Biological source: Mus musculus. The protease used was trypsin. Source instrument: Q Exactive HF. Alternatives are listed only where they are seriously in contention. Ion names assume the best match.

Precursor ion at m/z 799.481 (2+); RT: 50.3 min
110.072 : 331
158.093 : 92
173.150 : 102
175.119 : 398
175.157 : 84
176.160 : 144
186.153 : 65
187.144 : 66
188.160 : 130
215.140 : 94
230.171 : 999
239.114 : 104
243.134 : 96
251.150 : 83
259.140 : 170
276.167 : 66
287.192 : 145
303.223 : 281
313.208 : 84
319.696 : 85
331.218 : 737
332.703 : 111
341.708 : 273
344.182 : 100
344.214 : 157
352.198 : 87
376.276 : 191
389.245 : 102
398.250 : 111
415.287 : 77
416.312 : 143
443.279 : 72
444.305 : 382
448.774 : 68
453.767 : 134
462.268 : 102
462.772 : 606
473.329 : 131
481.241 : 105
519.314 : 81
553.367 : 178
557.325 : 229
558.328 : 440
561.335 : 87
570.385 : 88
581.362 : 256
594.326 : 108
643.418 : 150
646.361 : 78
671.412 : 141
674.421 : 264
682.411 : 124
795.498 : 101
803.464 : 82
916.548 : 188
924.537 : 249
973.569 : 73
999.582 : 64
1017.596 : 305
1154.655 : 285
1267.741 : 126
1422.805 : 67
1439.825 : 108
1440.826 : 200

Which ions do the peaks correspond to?
* 175.119 = y1
* 276.167 = y2
* 462.268 = y4
* 561.335 = y5
* 674.421 = y6
* 803.464 = y7
* 916.548 = y8
* 1017.596 = y9
* 1154.655 = y10
* 1267.741 = y11
* 331.218 = b1
* 444.305 = b2
* 581.362 = b3
* 682.411 = b4
* 795.498 = b5
* 924.537 = b6
* 462.772 = b6²⁺
* 519.314 = b7²⁺
* 158.093 = y1-NH3
* 259.140 = y2-NH3
* 999.582 = y9-H2O
* 453.767 = b6-H2O²⁺
* 303.223 = a1
* 416.312 = a2
* 553.367 = a3
* 187.144 = int(TL-CO)
* 215.140 = int(TL)
* 239.114 = int(HT)
* 243.134 = int(LE)
* 251.150 = int(LH)
* 344.182 = int(TLE)
* 352.198 = int(LHT)
* 481.241 = int(HTLE)
* 110.072 = immonium H
* 230.171 = tag ion

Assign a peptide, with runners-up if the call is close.
[TMT6plex]-TLHTLEIVSVTR (prob. 99%)